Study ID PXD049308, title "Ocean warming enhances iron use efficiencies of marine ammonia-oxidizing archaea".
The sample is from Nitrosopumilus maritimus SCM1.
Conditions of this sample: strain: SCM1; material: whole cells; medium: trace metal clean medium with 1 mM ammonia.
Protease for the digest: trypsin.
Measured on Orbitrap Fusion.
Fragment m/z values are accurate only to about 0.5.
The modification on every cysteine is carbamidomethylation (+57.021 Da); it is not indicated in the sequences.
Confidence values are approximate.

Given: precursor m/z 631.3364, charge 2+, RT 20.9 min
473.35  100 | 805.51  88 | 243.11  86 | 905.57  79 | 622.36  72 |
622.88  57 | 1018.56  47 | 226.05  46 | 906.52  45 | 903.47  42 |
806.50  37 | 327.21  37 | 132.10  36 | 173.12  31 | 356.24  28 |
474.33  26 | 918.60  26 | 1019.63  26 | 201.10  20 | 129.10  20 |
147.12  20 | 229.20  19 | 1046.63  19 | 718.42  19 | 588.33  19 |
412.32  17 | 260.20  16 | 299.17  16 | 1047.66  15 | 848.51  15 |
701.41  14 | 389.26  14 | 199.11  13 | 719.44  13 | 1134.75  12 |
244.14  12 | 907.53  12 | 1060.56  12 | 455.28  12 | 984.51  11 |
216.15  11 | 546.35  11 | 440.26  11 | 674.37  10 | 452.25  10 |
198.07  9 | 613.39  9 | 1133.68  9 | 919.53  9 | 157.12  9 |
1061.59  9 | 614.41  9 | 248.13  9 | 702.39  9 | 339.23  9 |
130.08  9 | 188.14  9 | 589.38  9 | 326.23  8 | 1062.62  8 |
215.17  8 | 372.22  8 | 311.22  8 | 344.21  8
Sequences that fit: {"QSGAISSIEEIK": "99%"}
Chemical formula: C53H92N14O21 | Bonds covered: 8 of 11 | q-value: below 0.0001 | Protein match: NFACT RNA-binding domain-containing protein (Nmar_0055, A9A546) | Residues: 390-401 | Organism: Nitrosopumilus maritimus | Order taken from the database: G3-A4, S7-E9
Peak identities:
473.35  100 unassigned | 805.51  88 y7 | 243.11  86 unassigned | 905.57  79 unassigned | 622.36  72 parent-H2O^2 |
622.88  57 unassigned | 1018.56  47 unassigned | 226.05  46 unassigned | 906.52  45 unassigned | 903.47  42 unassigned |
806.50  37 y7 M+1 | 327.21  37 b4-NH3 | 132.10  36 unassigned | 173.12  31 unassigned | 356.24  28 unassigned |
474.33  26 unassigned | 918.60  26 y8 | 1019.63  26 unassigned | 201.10  20 unassigned | 129.10  20 y1-H2O |
147.12  20 y1 | 229.20  19 unassigned | 1046.63  19 y10 | 718.42  19 y6 | 588.33  19 unassigned |
412.32  17 unassigned | 260.20  16 y2 | 299.17  16 unassigned | 1047.66  15 y10 M+1 | 848.51  15 unassigned |
701.41  14 y6-NH3 | 389.26  14 y3 | 199.11  13 b2-NH3 | 719.44  13 unassigned | 1134.75  12 unassigned |
244.14  12 unassigned | 907.53  12 unassigned | 1060.56  12 unassigned | 455.28  12 unassigned | 984.51  11 b10-H2O |
216.15  11 b2 | 546.35  11 unassigned | 440.26  11 b5-NH3 | 674.37  10 unassigned | 452.25  10 unassigned |
198.07  9 b2-H2O | 613.39  9 b7-H2O or y5-H2O | 1133.68  9 y11 | 919.53  9 y8 M+1 | 157.12  9 unassigned |
1061.59  9 unassigned | 614.41  9 unassigned | 248.13  9 unassigned | 702.39  9 unassigned | 339.23  9 unassigned |
130.08  9 unassigned | 188.14  9 a2 | 589.38  9 unassigned | 326.23  8 b4-H2O | 1062.62  8 unassigned |
215.17  8 unassigned | 372.22  8 y3-NH3 | 311.22  8 unassigned | 344.21  8 b4